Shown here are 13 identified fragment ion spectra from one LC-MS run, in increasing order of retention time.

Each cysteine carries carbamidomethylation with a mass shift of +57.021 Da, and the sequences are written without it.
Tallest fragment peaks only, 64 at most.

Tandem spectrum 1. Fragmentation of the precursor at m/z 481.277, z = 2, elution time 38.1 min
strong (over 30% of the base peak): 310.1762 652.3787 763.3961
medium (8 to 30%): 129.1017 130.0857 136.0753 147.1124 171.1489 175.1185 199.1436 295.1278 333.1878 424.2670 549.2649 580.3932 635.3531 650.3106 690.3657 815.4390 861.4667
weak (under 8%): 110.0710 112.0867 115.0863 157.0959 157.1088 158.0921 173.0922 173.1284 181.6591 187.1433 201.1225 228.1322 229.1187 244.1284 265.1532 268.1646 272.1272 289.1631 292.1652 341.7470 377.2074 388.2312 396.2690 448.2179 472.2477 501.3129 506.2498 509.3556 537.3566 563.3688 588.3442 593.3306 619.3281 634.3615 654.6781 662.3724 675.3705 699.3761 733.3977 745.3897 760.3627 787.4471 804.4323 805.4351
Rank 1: RPAVIDYK, firm
Modified residues: none; Molecular formula: C44H72N12O12; Explained intensity: 53%; Backbone bonds with an ion: 5 of 7
Assigned peaks: 147.1124 y1, 310.1762 y2, 805.4351 y7, 424.2670 b4, 537.3566 b5, 652.3787 b6, 815.4390 b7, 129.1017 y1-H2O, 130.0857 y1-NH3, 292.1652 y2-H2O, 787.4471 y7-H2O, 634.3615 b6-H2O, 635.3531 b6-NH3, 396.2690 a4, 509.3556 a5, 201.1225 internal ID-CO, 229.1187 internal ID, 268.1646 internal PAV, 112.0867 imm. R-NH3, 136.0753 imm. Y

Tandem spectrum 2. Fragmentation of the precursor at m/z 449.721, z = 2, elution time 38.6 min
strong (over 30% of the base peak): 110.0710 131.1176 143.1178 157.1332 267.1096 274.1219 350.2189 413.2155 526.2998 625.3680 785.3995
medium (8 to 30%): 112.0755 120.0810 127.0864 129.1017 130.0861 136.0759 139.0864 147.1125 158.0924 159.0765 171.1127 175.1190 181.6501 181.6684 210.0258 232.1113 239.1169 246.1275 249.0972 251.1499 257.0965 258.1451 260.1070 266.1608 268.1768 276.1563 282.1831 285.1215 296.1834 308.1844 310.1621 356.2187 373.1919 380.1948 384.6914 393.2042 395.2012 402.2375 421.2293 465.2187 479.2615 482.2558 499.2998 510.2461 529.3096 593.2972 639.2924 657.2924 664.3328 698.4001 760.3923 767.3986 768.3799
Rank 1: AVAFDTM(+15.99)K, good
Modified residues: oxidation on M7; Molecular formula: C39H63N9O13S; Explained intensity: 13%; Backbone bonds with an ion: 4 of 7
Assigned peaks: 147.1125 y1, 395.2012 y3, 657.2924 y5, 171.1127 b2, 129.1017 y1-H2O, 130.0861 y1-NH3, 593.2972 y5-CH4SO, 639.2924 y5-H2O, 664.3328 y6-CH4SO, 143.1178 a2, 120.0810 imm. F
Apparently also in the isolation window: LCVLHEK [z=2] - 274.1219 b2, 276.1563 y2, 373.1919 b3, 413.2155 y3, 526.2998 y4, 625.3680 y5, 785.3995 y6

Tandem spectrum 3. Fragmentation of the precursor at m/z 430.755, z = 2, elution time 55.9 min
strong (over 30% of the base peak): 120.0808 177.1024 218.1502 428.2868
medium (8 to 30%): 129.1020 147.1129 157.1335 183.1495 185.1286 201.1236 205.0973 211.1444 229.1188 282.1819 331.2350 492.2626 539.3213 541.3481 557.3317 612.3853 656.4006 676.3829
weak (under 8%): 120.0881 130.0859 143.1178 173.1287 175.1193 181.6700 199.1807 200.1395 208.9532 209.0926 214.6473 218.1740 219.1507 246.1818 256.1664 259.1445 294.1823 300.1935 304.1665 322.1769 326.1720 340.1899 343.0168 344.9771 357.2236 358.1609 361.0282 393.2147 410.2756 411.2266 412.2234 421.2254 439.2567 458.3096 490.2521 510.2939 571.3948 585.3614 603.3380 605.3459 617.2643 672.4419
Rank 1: ALAIAVM(+15.99)R, good
Modified residues: oxidation on M7; Molecular formula: C37H69N11O10S; Explained intensity: 15%; Backbone bonds with an ion: 5 of 7
Assigned peaks: 175.1193 y1, 421.2254 y3, 492.2626 y4, 605.3459 y5, 676.3829 y6, 185.1286 b2, 256.1664 b3, 357.2236 y3-CH4SO, 541.3481 y5-CH4SO, 612.3853 y6-CH4SO, 157.1335 a2
Apparently also in the isolation window: GFVEPIAK [z=2] - 147.1129 y1, 205.0973 b2, 218.1502 y2, 304.1665 b3, 331.2350 y3, 428.2868 y4, 557.3317 y5, 656.4006 y6

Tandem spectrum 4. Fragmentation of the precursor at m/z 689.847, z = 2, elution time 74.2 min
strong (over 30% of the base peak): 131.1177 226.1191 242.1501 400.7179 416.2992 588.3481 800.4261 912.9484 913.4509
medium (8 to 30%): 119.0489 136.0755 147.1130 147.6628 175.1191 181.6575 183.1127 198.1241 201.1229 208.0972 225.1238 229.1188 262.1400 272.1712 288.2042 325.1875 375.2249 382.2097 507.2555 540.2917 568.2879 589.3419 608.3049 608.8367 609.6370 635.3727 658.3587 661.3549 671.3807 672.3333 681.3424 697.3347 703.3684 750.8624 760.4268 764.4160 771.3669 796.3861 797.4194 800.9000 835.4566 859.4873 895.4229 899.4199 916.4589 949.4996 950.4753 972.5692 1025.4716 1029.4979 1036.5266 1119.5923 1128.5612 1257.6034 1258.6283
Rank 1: LDNSNAEFILDK, good
Modified residues: none; Molecular formula: C60H95N15O22; Explained intensity: 10%; Backbone bonds with an ion: 9 of 11
Assigned peaks: 147.1130 y1, 262.1400 y2, 375.2249 y3, 635.3727 y5, 764.4160 y6, 835.4566 y7, 949.4996 y8, 1036.5266 y9, 229.1188 b2, 201.1229 a2
Apparently also in the isolation window: EDEYPSTAYLQYTSGSTR [z=3] - 175.1191 y1, 507.2555 y5, 608.3049 y6, 771.3669 y7, 899.4199 y8

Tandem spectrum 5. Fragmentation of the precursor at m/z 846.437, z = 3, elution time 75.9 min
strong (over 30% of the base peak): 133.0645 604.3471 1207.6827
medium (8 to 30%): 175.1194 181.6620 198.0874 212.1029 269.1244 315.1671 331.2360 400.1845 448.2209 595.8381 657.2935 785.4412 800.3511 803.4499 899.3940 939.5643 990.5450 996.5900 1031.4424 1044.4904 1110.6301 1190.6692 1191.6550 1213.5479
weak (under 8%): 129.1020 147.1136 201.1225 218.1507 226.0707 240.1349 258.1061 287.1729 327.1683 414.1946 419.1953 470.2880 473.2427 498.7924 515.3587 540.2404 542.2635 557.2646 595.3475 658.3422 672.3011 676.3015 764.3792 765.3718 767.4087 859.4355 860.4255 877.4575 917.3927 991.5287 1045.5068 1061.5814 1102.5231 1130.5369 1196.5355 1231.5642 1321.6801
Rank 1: GSAVNQDGASSGVTVPNGPAQQALLAK, firm
Modified residues: none; Molecular formula: C106H177N33O39; Explained intensity: 56%; Backbone bonds with an ion: 14 of 26
Assigned peaks: 147.1136 y1, 218.1507 y2, 331.2360 y3, 515.3587 y5, 939.5643 y9, 470.2880 y9^2, 996.5900 y10, 498.7924 y10^2, 1110.6301 y11, 1207.6827 y12, 604.3471 y12^2, 315.1671 b4, 557.2646 b6, 672.3011 b7, 800.3511 b9, 1031.4424 b12, 1231.5642 b14, 129.1020 y1-H2O, 201.1225 y2-NH3, 1190.6692 y12-NH3, 595.8381 y12-NH3^2, 198.0874 b3-H2O, 540.2404 b6-NH3, 1213.5479 b14-H2O, 287.1729 a4, 212.1029 internal PN, 269.1244 internal PNG

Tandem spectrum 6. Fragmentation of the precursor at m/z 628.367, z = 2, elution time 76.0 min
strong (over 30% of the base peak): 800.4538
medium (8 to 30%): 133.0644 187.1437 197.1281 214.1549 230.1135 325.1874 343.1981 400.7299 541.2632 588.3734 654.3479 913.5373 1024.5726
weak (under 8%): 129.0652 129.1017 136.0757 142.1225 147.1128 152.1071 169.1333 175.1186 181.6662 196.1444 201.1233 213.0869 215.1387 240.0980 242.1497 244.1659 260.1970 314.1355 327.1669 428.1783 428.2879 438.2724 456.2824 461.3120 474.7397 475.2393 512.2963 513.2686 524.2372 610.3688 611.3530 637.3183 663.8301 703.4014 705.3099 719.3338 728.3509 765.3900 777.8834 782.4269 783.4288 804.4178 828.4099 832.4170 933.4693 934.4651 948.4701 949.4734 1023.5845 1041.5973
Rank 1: LTQLPDTNIIK, firm
Modified residues: none; Molecular formula: C56H98N14O18; Explained intensity: 73%; Backbone bonds with an ion: 7 of 10
Assigned peaks: 147.1128 y1, 260.1970 y2, 588.3734 y5, 703.4014 y6, 800.4538 y7, 400.7299 y7^2, 913.5373 y8, 1041.5973 y9, 215.1387 b2, 343.1981 b3, 456.2824 b4, 129.1017 y1-H2O, 783.4288 y7-NH3, 1023.5845 y9-H2O, 1024.5726 y9-NH3, 512.2963 y9-H2O^2, 197.1281 b2-H2O, 325.1874 b3-H2O, 438.2724 b4-H2O, 187.1437 a2, 428.2879 a4, 213.0869 internal PD, 214.1549 internal QL-CO, 230.1135 internal TQ, 242.1497 internal QL, 314.1355 internal PDT, 428.1783 internal PDTN, 541.2632 internal PDTNI, 654.3479 internal PDTNII

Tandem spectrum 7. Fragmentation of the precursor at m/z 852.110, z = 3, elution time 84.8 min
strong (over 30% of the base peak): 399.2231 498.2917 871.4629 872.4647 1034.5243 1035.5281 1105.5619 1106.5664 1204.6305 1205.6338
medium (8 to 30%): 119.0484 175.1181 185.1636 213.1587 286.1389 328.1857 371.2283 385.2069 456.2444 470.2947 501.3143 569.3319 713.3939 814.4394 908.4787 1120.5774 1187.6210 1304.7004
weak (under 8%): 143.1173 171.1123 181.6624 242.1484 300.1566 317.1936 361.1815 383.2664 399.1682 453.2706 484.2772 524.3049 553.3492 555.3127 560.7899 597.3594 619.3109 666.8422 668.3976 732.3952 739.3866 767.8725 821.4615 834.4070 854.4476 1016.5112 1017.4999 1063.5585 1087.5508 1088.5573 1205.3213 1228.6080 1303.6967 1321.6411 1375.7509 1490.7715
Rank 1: VAAAAAFHPGGLVANSPDSPHLLADR, good
Modified residues: none; Molecular formula: C113H176N34O34; Explained intensity: 9%; Backbone bonds with an ion: 10 of 25
Assigned peaks: 175.1181 y1, 361.1815 y3, 821.4615 y7, 908.4787 y8, 1120.5774 y10, 560.7899 y10^2, 1321.6411 y12, 171.1123 b2, 242.1484 b3, 739.3866 b8, 1063.5585 b12, 569.3319 y5-H2O, 1088.5573 b23-H2O^2, 143.1173 a2
Apparently also in the isolation window: LVDAVVAYGTPDAIAAR [z=2] - 213.1587 b2, 317.1936 y3, 328.1857 b3, 399.2231 b4, 498.2917 b5, 501.3143 y5, 597.3594 b6, 668.3976 b7, 713.3939 y7, 814.4394 y8, 871.4629 y9, 1034.5243 y10, 1105.5619 y11, 1204.6305 y12, 1303.6967 y13

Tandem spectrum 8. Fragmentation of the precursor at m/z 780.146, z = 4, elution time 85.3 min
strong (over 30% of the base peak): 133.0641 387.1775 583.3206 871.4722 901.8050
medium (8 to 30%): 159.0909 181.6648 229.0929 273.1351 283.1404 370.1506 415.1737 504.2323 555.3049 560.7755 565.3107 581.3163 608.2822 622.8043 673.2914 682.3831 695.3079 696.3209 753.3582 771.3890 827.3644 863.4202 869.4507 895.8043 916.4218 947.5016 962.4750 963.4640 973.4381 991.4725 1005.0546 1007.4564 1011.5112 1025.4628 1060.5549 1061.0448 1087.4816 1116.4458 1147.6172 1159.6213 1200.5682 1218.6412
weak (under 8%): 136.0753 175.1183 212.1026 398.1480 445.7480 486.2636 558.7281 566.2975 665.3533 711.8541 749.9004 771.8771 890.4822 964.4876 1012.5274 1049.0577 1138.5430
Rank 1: GGNWPSQTGHSPAVPNALQASLGHAVPPAGNK, good
Modified residues: none; Molecular formula: C136H209N43O42; Explained intensity: 47%; Backbone bonds with an ion: 12 of 31
Assigned peaks: 486.2636 y5, 583.3206 y6, 682.3831 y7, 890.4822 y9, 445.7480 y9^2, 947.5016 y10, 1147.6172 y12, 1218.6412 y13, 871.4722 y18^2, 581.3163 y18^3, 1005.0546 y21^2, 869.4507 y27^3, 901.8050 y28^3, 229.0929 b3, 415.1737 b4, 566.2975 y6-NH3, 665.3533 y7-NH3, 565.3107 y12-H2O^2, 398.1480 b4-NH3, 387.1775 a4, 212.1026 internal PN, 283.1404 internal PNA, 608.2822 internal PSQTGH, 159.0909 imm. W
Apparently also in the isolation window: RTDADNPGPTLLNGYGGFETSR [z=3] - 175.1183 y1, 673.2914 b6, 827.3644 b8, 973.4381 y9, 1025.4628 b10, 1087.4816 y10, 1138.5430 b11, 1200.5682 y11

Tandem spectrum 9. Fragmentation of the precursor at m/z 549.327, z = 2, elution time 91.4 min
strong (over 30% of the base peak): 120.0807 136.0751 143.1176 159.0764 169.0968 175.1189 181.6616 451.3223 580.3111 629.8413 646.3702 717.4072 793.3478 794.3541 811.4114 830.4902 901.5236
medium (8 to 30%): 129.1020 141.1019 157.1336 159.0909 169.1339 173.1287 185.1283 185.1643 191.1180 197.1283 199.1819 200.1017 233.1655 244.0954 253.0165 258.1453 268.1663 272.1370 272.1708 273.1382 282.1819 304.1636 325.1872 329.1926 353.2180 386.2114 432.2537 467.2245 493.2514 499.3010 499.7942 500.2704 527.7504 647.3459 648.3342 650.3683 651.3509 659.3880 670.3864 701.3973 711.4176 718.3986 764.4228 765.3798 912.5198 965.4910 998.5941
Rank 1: VPALAFLPNR, firm
Modified residues: none; Molecular formula: C52H84N14O12; Explained intensity: 36%; Backbone bonds with an ion: 8 of 9
Assigned peaks: 175.1189 y1, 386.2114 y3, 499.3010 y4, 646.3702 y5, 717.4072 y6, 830.4902 y7, 901.5236 y8, 998.5941 y9, 499.7942 y9^2, 197.1283 b2, 268.1663 b3, 272.1370 y2-NH3, 169.1339 a2, 282.1819 internal PAL, 325.1872 internal LPN, 353.2180 internal PALA, 120.0807 imm. F

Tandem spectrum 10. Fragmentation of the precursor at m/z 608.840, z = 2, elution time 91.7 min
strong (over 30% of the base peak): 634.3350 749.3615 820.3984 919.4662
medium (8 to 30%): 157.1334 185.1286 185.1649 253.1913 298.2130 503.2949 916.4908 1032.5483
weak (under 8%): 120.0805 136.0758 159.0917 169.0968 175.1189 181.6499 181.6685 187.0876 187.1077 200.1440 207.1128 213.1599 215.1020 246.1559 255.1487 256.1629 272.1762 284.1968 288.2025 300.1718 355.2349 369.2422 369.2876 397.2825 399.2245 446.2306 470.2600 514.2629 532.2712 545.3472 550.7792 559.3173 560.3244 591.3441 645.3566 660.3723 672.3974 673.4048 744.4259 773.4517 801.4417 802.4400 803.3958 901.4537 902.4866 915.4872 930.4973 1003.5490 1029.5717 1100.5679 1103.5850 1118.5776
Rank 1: LAIVADMGSLAR, firm
Modified residues: none; Molecular formula: C52H93N15O16S; Explained intensity: 74%; Backbone bonds with an ion: 9 of 11
Assigned peaks: 175.1189 y1, 246.1559 y2, 503.2949 y5, 634.3350 y6, 749.3615 y7, 820.3984 y8, 919.4662 y9, 1032.5483 y10, 1103.5850 y11, 185.1286 b2, 298.2130 b3, 397.2825 b4, 901.4537 y9-H2O, 157.1334 a2, 369.2876 a4, 185.1649 internal IV-CO, 213.1599 internal IV, 284.1968 internal AIV, 355.2349 internal AIVA, 399.2245 internal IVAD
Apparently also in the isolation window: VDTEIDWVIK [z=2] - 215.1020 b2, 545.3472 y4, 660.3723 y5, 773.4517 y6, 1003.5490 y8, 1118.5776 y9

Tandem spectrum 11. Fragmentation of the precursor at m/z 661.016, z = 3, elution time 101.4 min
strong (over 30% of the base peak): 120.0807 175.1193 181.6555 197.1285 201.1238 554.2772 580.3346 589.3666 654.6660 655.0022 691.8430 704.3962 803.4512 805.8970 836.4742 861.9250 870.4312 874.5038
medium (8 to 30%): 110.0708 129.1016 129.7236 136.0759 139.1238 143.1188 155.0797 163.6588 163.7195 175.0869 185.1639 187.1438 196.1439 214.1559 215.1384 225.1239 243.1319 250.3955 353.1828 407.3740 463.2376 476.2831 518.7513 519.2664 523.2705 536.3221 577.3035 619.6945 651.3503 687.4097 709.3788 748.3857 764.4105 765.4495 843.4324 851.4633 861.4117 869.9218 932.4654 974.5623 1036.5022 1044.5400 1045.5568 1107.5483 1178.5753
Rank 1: TGELAHELGQAAVDLSTIR, good
Modified residues: none; Molecular formula: C84H141N25O30; Explained intensity: 30%; Backbone bonds with an ion: 7 of 18
Assigned peaks: 175.1193 y1, 476.2831 y4, 589.3666 y5, 704.3962 y6, 803.4512 y7, 874.5038 y8, 1036.5022 b10, 518.7513 b10^2, 1107.5483 b11, 554.2772 b11^2, 1178.5753 b12, 655.0022 prec-H2O^3, 110.0708 imm. H

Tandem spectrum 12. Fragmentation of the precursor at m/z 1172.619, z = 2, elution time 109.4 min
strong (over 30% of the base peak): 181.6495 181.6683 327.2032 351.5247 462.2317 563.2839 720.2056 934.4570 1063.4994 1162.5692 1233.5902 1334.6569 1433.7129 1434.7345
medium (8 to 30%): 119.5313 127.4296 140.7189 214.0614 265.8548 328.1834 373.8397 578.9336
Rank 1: VLGGIDVGSLVTAVEGGSAVTTGER, good
Modified residues: none; Molecular formula: C99H170N28O37; Explained intensity: 57%; Backbone bonds with an ion: 9 of 24
Assigned peaks: 462.2317 y4, 563.2839 y5, 934.4570 y10, 1063.4994 y11, 1162.5692 y12, 1233.5902 y13, 1334.6569 y14, 1433.7129 y15, 327.2032 b4

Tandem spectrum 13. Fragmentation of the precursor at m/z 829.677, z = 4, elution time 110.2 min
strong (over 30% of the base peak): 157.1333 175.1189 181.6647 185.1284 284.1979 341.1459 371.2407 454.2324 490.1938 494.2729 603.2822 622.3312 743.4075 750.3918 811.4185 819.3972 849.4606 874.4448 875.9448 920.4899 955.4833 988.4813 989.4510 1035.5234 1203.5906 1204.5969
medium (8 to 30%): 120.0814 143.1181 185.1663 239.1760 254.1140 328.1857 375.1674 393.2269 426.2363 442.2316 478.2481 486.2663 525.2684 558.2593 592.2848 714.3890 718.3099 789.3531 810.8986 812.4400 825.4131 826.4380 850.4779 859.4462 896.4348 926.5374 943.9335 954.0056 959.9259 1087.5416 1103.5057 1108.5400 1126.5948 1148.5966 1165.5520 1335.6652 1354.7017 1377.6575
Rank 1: GLPSSPGVTGAAAADTIVLPYNDIDAVQQTFAR, good
Modified residues: none; Molecular formula: C146H231N39O49; Explained intensity: 38%; Backbone bonds with an ion: 13 of 32
Assigned peaks: 175.1189 y1, 393.2269 y3, 494.2729 y4, 622.3312 y5, 750.3918 y6, 849.4606 y7, 920.4899 y8, 1035.5234 y9, 1148.5966 y10, 1377.6575 y12, 819.3972 y14^2, 875.9448 y15^2, 442.2316 b5, 810.8986 y14-NH3^2, 1335.6652 b16-H2O, 143.1181 a2, 825.4131 prec-NH3^4, 375.1674 internal PYN, 490.1938 internal PYND, 525.2684 internal PSSPGV, 603.2822 internal PYNDI, 718.3099 internal PYNDID, 120.0814 imm. F

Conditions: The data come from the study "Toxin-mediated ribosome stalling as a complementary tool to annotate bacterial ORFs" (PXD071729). Organism: Mycobacterium tuberculosis H37Rv. Enzyme: trypsin. The peptides were measured on Orbitrap Eclipse.